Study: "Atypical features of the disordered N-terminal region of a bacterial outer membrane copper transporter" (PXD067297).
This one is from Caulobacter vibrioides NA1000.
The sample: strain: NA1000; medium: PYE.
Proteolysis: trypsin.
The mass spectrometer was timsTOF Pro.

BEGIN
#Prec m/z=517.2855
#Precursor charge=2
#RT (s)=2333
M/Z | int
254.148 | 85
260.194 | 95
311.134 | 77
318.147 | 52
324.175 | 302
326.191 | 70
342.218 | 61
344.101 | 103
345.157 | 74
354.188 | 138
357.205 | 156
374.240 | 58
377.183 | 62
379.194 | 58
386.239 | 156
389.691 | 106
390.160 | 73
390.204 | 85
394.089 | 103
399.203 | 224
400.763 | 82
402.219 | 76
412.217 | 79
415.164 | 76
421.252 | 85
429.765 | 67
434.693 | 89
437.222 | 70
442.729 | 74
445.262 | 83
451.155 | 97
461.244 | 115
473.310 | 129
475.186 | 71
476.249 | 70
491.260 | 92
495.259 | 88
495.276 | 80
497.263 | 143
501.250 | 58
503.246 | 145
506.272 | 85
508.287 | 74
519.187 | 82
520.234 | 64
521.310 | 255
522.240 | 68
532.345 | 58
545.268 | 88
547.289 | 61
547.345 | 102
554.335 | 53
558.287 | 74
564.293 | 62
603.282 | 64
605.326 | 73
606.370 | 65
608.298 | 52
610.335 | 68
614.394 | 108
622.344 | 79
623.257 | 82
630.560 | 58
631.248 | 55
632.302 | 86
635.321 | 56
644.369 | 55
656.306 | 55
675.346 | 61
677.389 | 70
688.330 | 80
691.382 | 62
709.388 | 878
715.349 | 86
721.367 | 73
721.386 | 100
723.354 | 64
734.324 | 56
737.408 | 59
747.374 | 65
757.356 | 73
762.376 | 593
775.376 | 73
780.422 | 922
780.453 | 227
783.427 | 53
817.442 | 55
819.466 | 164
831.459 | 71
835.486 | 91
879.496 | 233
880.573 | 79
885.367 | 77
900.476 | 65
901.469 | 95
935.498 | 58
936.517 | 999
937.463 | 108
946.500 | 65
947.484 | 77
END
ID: PGVASTFNLK (almost certain, 99%)
Calculated monoisotopic mass: 1032.5604 Da
Intensity explained: 35%
Backbone bonds with an ion: 8 of 9
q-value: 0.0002
Source protein: TonB dependent receptor (CCNA_03615, A0A0H3CDK2)
Protein positions: 425-434
Protein's organism: Caulobacter vibrioides
Specificity: one end was not made by the enzyme
Peak assignments:
| m/z | ion |
|---|---|
| 254.148 | b3 |
| 260.194 | y2 |
| 374.240 | y3 |
| 412.217 | b5 |
| 476.249 | internal TFNL |
| 495.259 | b6-H2O |
| 508.287 | p-H2O^2 |
| 521.310 | y4 |
| 605.326 | y5-NH3 |
| 622.344 | y5 |
| 691.382 | y6-H2O |
| 709.388 | y6 |
| 757.356 | b8-NH3 |
| 780.422 | y7 |
| 879.496 | y8 |
| 936.517 | y9 |